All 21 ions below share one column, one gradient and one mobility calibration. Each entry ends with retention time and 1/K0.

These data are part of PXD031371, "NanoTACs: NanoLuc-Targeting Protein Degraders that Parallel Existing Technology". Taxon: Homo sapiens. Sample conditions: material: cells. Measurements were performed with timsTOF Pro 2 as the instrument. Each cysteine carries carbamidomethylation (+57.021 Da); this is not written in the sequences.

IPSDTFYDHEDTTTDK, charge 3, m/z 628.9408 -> 1/K0 0.817, RT 53.6 min
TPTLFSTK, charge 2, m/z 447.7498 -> 1/K0 0.775, RT 52.4 min
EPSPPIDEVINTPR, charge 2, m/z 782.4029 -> 1/K0 1.020, RT 76.3 min
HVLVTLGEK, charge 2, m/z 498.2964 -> 1/K0 0.844, RT 43.6 min
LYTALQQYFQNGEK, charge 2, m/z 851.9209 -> 1/K0 1.072, RT 87.8 min
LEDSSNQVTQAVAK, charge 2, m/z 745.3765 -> 1/K0 0.969, RT 46.9 min
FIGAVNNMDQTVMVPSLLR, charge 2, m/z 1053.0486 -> 1/K0 1.183, RT 102.4 min
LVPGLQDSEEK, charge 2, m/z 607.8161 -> 1/K0 0.911, RT 51.4 min
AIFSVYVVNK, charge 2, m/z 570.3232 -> 1/K0 0.895, RT 79.1 min
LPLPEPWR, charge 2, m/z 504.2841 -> 1/K0 0.834, RT 82.9 min
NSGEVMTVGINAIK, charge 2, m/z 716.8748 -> 1/K0 0.961, RT 73.8 min
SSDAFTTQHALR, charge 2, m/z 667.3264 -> 1/K0 0.954, RT 41.7 min
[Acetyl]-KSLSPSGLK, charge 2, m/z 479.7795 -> 1/K0 0.798, RT 48.7 min
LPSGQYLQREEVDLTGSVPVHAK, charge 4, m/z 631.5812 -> 1/K0 0.877, RT 81.1 min
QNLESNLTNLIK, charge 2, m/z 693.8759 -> 1/K0 0.989, RT 87.3 min
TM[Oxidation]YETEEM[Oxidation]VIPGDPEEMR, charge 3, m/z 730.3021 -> 1/K0 0.888, RT 111.1 min
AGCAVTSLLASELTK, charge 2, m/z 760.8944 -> 1/K0 1.023, RT 92.5 min
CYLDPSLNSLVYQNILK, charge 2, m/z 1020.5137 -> 1/K0 1.173, RT 104.5 min
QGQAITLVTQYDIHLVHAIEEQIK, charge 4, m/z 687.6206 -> 1/K0 0.912, RT 110.5 min
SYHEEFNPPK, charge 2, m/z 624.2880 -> 1/K0 0.885, RT 41.5 min
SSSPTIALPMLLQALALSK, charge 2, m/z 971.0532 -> 1/K0 1.155, RT 115.6 min